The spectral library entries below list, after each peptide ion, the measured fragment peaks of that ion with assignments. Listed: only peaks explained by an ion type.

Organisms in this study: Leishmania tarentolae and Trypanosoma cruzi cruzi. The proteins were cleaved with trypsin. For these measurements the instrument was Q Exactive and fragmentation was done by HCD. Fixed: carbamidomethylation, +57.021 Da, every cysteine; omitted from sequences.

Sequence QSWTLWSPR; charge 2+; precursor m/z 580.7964
BEGIN PEAKS
(84.045 | 45.2) imm Q-NH3
(86.097 | 95.2) imm L/I
(101.071 | 43.7) a1
(112.087 | 11.0) imm R-NH3
(159.091 | 100.0) imm W
(175.119 | 34.1) y1
(188.102 | 24.4) a2
(198.088 | 67.6) b2-H2O
(216.098 | 27.0) b2
(255.144 | 25.9) y2-NH3
(272.171 | 28.7) y2
(359.205 | 65.3) y3
(385.149 | 10.1) b3-NH3
(486.199 | 13.3) b4-NH3
(545.283 | 90.4) y4
(571.792 | 14.8) prec-H2O^2
(658.366 | 58.3) y5
(759.416 | 61.3) y6
(945.492 | 60.2) y7
(1032.516 | 18.7) y8
END PEAKS
Match confidence: confident, 99%

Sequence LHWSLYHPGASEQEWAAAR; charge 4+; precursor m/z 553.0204
BEGIN PEAKS
(155.081 | 2.4) int PG
(158.092 | 6.2) y1-NH3
(159.092 | 100.0) imm W
(175.119 | 22.2) y1
(223.155 | 14.7) a2
(226.118 | 3.3) int PGA
(229.130 | 6.7) y2-NH3
(240.098 | 2.3) int EQ-H2O
(246.156 | 10.0) y2
(251.150 | 71.2) b2
(258.108 | 2.0) int EQ
(298.118 | 2.0) int EW-H2O
(300.166 | 4.9) y3-NH3
(313.151 | 2.0) int PGAS
(316.129 | 3.1) int EW
(317.193 | 38.4) y3
(324.145 | 2.9) int HW
(371.202 | 3.6) y4-NH3
(388.230 | 75.5) y4
(437.228 | 15.2) b3
(442.193 | 3.7) int PGASE
(524.261 | 2.7) b4
(570.249 | 3.3) int PGASEQ
(574.309 | 41.7) y5
(637.346 | 2.1) b5
(685.340 | 3.1) y6-H2O
(703.351 | 11.3) y6
(800.407 | 3.9) b6
(909.470 | 2.8) a7
(937.464 | 5.8) b7
END PEAKS
Match confidence: confident, 99%

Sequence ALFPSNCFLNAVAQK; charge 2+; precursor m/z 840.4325
BEGIN PEAKS
(120.081 | 100.0) imm F
(129.102 | 21.9) y1-H2O
(130.086 | 10.1) y1-NH3
(147.113 | 15.5) y1
(157.097 | 5.3) int PS-CO
(157.134 | 29.7) a2
(185.092 | 13.3) int PS
(185.128 | 43.3) b2
(200.103 | 8.1) int AQ
(217.133 | 5.4) int FP-CO
(245.129 | 3.8) int FP
(257.162 | 6.8) y2-H2O
(258.145 | 10.4) y2-NH3
(275.170 | 8.8) y2
(281.124 | 6.6) int PSN-H2O
(299.135 | 7.5) int PSN
(332.197 | 5.6) b3
(346.208 | 27.6) y3
(445.278 | 10.1) y4
(459.167 | 2.9) int PSNC
(516.314 | 6.9) y5
(606.236 | 5.4) int PSNCF
(630.357 | 15.1) y6
(674.840 | 21.9) y12^2
(719.323 | 6.1) int PSNCFL
(743.437 | 13.5) y7
(748.370 | 10.5) y13^2
(890.518 | 13.9) y8
(1050.541 | 10.7) y9
(1164.594 | 8.2) y10
(1251.625 | 18.4) y11
(1331.656 | 4.0) y12-NH3
(1348.671 | 37.0) y12
(1495.751 | 4.3) y13
END PEAKS
Match confidence: confident, 99%

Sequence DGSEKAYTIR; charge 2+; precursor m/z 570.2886
BEGIN PEAKS
(84.082 | 31.4) imm K-NH3
(86.097 | 12.6) imm L/I
(102.055 | 14.7) imm E
(145.061 | 13.1) a2
(173.056 | 28.8) b2
(175.119 | 50.4) y1
(199.072 | 9.9) int SE-H2O
(217.082 | 5.5) int SE
(232.093 | 7.7) a3
(242.077 | 26.8) b3-H2O
(260.088 | 19.8) b3
(271.175 | 5.7) y2-NH3
(371.120 | 22.0) b4-H2O
(372.221 | 5.3) y3-NH3
(389.129 | 7.7) b4
(389.250 | 15.4) y3
(512.774 | 4.9) y9^2
(552.317 | 46.5) y4
(588.257 | 10.2) b6
(623.352 | 100.0) y5
(751.445 | 35.7) y6
(880.493 | 13.2) y7
END PEAKS
Match confidence: confident, 99%

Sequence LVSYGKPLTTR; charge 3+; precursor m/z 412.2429
BEGIN PEAKS
(86.097 | 100.0) imm L/I
(112.088 | 2.8) imm R-NH3
(136.076 | 15.6) imm Y
(158.092 | 3.0) y1-NH3
(159.112 | 2.4) int VS-CO
(169.097 | 10.0) int VS-H2O
(175.119 | 18.7) y1
(185.165 | 79.2) a2
(186.124 | 60.2) int GK
(187.108 | 2.0) int VS
(213.160 | 16.6) b2
(223.108 | 48.6) int SY-CO
(251.103 | 7.0) int SY
(276.166 | 1.8) y2
(294.179 | 4.5) y5^2
(308.123 | 2.3) int SYG
(349.187 | 4.1) int YGK
(358.226 | 2.1) y6^2
(377.214 | 5.9) y3
(468.269 | 4.3) y8^2
(490.299 | 4.3) y4
(511.786 | 12.3) y9^2
(561.314 | 2.9) y10^2
(569.340 | 2.3) y5-H2O
(570.327 | 3.7) y5-NH3
(587.351 | 97.0) y5
(715.446 | 3.6) y6
(772.467 | 26.0) y7
(935.528 | 2.0) y8
END PEAKS
Match confidence: confident, 99%